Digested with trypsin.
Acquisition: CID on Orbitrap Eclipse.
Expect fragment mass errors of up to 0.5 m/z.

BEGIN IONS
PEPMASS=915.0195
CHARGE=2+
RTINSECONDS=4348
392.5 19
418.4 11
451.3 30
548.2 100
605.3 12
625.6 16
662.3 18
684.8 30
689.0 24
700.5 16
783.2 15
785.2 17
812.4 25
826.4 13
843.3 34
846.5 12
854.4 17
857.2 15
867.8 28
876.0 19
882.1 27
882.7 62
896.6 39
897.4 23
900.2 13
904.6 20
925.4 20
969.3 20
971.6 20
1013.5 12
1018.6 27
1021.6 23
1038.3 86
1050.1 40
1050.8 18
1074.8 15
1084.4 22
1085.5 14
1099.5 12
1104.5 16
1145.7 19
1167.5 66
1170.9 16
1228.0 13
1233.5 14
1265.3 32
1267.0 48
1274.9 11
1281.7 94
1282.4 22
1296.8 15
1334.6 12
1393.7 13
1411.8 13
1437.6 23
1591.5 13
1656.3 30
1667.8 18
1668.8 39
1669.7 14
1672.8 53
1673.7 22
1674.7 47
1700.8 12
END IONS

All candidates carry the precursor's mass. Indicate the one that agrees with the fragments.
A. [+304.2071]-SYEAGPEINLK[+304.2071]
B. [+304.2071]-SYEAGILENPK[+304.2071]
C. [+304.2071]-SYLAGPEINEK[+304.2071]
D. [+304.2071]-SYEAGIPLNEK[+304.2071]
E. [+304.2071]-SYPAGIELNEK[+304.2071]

Candidate B. In terms of matched b and y ions, the counts are 10 for A, 15 for B, 4 for C, 10 for D and 5 for E.

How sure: 99%
Explained peaks: y1 451.3 | y2 548.2 | y3 662.3 | b5 812.4 | y5 904.6 | b6 925.4 | y7 1074.8 | y8 1145.7 | b8 1167.5 | y9 1274.9 | b9 1281.7 | y10 1437.6